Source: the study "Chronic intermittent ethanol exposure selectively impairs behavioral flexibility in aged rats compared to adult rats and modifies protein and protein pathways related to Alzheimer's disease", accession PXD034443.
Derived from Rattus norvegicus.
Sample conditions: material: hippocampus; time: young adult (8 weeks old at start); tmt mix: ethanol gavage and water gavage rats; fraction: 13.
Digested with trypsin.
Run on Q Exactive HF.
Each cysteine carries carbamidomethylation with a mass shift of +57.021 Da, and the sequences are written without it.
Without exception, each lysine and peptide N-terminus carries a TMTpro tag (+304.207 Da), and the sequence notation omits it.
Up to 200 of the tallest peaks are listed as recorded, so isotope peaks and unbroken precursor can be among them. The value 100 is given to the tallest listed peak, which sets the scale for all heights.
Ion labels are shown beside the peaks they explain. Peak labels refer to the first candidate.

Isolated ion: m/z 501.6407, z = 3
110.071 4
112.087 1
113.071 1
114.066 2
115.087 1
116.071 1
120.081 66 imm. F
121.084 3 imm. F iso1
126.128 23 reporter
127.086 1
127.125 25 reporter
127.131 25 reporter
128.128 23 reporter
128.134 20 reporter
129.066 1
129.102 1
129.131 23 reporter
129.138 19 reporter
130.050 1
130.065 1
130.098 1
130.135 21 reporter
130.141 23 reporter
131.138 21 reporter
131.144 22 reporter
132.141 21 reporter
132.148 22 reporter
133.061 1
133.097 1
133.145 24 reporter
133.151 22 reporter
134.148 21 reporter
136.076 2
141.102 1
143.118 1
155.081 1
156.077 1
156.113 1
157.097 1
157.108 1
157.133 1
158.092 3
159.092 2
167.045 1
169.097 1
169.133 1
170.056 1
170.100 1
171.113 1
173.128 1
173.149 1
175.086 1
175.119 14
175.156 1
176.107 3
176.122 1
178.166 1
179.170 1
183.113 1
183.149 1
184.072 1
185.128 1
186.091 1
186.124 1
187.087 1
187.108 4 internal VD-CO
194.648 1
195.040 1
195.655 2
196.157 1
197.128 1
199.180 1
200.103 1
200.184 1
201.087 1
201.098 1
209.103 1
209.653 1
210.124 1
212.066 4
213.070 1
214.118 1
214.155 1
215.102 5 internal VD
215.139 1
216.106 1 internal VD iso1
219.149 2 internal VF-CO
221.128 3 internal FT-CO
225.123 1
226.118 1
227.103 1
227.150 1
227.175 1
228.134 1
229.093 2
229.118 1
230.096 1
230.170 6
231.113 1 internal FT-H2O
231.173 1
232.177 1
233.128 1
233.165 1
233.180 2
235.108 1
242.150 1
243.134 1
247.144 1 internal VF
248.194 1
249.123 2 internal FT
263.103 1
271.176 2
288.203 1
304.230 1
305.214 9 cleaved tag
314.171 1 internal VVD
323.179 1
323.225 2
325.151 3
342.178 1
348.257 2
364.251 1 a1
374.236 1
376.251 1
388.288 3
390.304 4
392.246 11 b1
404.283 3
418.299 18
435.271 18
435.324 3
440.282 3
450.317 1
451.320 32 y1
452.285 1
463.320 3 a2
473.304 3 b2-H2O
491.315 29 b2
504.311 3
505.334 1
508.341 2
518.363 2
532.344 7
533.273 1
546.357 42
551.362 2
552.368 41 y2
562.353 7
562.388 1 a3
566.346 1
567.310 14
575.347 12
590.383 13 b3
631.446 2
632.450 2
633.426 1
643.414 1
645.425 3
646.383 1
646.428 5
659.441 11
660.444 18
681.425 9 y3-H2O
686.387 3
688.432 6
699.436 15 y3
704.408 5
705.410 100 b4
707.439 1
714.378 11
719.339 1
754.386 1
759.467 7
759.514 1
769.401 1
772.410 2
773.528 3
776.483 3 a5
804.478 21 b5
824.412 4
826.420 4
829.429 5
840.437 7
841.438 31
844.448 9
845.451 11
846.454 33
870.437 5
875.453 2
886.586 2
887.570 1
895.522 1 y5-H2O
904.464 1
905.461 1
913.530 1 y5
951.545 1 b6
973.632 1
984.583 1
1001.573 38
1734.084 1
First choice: SVVDVFTK
Confidence in the match: 0.99
PTMs: only the fixed ones
Chemical formula: C57[13C]14H117N11[15N]4O19
Monoisotopic mass: 1501.9001 Da
Precursor error: +0.1 ppm
Intensity explained: 60%
Backbone bonds with an ion: 7 of 7
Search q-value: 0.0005
Neutral mass: 1501.900 Da